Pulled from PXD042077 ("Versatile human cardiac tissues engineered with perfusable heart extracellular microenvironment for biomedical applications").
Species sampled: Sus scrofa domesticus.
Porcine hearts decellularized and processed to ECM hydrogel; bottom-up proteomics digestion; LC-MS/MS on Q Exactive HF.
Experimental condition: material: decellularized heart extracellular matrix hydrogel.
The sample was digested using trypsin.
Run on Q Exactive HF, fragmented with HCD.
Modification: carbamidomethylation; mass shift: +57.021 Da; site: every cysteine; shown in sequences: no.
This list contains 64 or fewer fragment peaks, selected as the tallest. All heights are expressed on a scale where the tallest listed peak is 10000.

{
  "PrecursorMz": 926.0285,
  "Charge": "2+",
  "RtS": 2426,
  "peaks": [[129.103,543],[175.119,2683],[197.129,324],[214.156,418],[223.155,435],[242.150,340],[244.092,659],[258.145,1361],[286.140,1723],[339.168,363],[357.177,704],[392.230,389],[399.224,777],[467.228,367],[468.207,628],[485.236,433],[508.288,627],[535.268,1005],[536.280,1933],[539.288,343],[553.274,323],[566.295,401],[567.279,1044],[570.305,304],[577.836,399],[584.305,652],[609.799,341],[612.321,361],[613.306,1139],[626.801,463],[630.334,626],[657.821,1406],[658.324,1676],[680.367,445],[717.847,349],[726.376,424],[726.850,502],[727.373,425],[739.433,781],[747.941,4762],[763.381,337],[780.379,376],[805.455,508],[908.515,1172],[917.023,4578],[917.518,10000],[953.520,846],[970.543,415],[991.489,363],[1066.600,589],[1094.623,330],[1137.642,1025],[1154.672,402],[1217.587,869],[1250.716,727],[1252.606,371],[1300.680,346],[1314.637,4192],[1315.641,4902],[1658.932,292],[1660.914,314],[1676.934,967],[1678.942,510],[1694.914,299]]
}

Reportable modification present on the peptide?
None.

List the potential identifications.
- QLDQVIAINLLPSRDR	99%

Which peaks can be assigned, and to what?
y_1 at 175.119; a_2 at 214.156; b_2 at 242.150; DQ internal at 244.092; b_3-H2O at 339.168; b_3 at 357.177; b_4-H2O at 467.228; b_4-NH3 at 468.207; b_4 at 485.236; b_5-H2O at 566.295; b_5-NH3 at 567.279; y_10(2+) at 577.836; b_5 at 584.305; y_5-H2O at 612.321; y_5-NH3 at 613.306; y_5 at 630.334; b_6-NH3 at 680.367; y_13-NH3(2+) at 739.433; y_13(2+) at 747.941; y_14(2+) at 805.455; precursor-H2O(2+) at 917.023; precursor-NH3(2+) at 917.518; y_8-NH3 at 953.520; y_8 at 970.543; y_9-NH3 at 1066.600; y_10-NH3 at 1137.642; y_10 at 1154.672; y_11-NH3 at 1250.716; b_15-H2O at 1658.932; b_15 at 1676.934

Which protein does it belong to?
Fibrinogen alpha chain (A0A8D1JIP8), residues 204 to 219 (shared; other genes: 16).

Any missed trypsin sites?
Missed cleavages: 1; C-terminal to R14.